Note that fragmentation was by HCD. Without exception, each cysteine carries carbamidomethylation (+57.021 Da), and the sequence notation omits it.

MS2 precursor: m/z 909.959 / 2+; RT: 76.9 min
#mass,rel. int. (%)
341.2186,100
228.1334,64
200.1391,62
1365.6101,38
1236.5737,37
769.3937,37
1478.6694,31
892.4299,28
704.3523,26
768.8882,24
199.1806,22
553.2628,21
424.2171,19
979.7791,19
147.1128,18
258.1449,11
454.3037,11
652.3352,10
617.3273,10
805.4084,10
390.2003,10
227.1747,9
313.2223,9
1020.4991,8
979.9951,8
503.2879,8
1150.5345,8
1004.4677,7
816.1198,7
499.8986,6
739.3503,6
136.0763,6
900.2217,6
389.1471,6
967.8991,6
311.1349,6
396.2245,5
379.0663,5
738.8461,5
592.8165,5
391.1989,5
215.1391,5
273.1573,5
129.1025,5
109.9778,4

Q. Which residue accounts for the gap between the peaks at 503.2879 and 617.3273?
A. The gap equals 114.0394 and corresponds to asparagine (N), which has a residue mass of 114.0429.

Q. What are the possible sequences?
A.
  NLLLESEQSTSNLNEK 0.99

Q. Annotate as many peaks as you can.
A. {"341.2186": "b3", "228.1334": "b2", "200.1391": "a2", "1365.6101": "y12", "1236.5737": "y11", "892.4299": "y8", "704.3523": "y6", "199.1806": "internal LL-CO", "147.1128": "y1", "258.1449": "y2-H2O", "454.3037": "b4", "617.3273": "y5", "805.4084": "y7", "390.2003": "y3", "227.1747": "internal LL", "313.2223": "a3", "1020.4991": "y9", "503.2879": "y4", "129.1025": "y1-H2O"}